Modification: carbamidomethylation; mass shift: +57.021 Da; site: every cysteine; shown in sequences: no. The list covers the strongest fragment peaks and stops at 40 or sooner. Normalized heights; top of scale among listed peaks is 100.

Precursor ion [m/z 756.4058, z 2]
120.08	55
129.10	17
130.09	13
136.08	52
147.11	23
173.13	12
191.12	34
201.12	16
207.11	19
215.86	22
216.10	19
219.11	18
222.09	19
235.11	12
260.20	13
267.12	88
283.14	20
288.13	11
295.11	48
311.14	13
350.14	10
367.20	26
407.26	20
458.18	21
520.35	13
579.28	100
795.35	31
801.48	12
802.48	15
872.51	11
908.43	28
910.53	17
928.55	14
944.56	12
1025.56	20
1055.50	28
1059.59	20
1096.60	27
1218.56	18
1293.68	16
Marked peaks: y1 +K = 147.11, y2 +L = 260.20, y3 +F = 407.26, y4 +L = 520.35, y7 +YQV = 910.53, y8 +D = 1025.56, y9 +A = 1096.60, b2 +IS = 201.12, y1-H2O = 129.10, y1-NH3 = 130.09, y11-H2O = 1293.68, a2 = 173.13, internal ADY = 350.14, imm(F) = 120.08, imm(Y) = 136.08
Candidate: ISSQADYQVLFLK (prob. 99%)
Modifications: none | Chemical formula: C70H110N16O21 | Theoretical neutral mass: 1510.8031 Da | Matched intensity: 33% | Bond coverage: 8 of 12 | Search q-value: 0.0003 | Source protein: Phosphopantothenate--cysteine ligase (IGS65_002875, A0AAX1K3Z1) | Position in protein: 124-136 | Organism: Streptococcus mutans | Measured neutral mass: 1510.797 Da | Order not fixed by the main ion series: I1-S2, S3-Q4, Y7-V9
Apparently also in the isolation window: MYYFITDPDGYK, 2+, precursor 756.84. Ions: b2 = 295.11, y3 = 367.20, b3 = 458.18, y5 = 579.28, y7 = 795.35, y8 = 908.43, y9 = 1055.50

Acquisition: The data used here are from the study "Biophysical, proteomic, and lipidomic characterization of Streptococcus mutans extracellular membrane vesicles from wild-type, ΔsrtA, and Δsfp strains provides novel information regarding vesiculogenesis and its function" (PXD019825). The sample analysed here came from Streptococcus mutans serotype C. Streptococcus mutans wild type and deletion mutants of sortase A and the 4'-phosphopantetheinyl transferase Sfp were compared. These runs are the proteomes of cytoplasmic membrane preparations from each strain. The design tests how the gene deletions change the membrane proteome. Conditions of this sample: material: cytoplasmic membrane; medium: Terleckyj defined medium; genotype: sfp deletion. The enzyme used for digestion was trypsin. Mass spectrometer used: Q Exactive HF.